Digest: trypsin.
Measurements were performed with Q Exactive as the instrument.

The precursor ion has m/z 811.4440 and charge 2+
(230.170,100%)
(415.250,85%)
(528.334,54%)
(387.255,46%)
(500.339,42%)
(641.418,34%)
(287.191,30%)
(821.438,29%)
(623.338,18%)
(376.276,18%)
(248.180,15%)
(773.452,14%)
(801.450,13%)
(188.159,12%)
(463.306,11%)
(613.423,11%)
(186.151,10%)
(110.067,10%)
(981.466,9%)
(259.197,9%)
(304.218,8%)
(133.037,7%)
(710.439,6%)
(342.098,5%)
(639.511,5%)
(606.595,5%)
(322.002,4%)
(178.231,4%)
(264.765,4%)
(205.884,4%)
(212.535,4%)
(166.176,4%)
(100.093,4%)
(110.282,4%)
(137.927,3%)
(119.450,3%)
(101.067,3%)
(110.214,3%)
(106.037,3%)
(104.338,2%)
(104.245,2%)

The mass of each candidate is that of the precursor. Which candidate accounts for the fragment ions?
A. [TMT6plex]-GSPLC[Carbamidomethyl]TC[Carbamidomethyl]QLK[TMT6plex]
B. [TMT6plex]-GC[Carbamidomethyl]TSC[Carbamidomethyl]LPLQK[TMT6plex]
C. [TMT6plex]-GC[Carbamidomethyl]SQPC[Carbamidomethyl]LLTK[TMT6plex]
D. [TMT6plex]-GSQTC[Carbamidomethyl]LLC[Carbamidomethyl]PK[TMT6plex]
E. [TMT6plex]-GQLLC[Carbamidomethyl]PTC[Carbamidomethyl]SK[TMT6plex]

Candidate E.

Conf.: 99%
Identified fragments: 376.276 y1 | 463.306 y2 | 623.338 y3 | 821.438 y5 | 981.466 y6 | 287.191 b1 | 415.250 b2 | 528.334 b3 | 641.418 b4 | 801.450 b5 | 259.197 a1 | 387.255 a2 | 500.339 a3 | 613.423 a4 | 773.452 a5 | 230.170 whole tag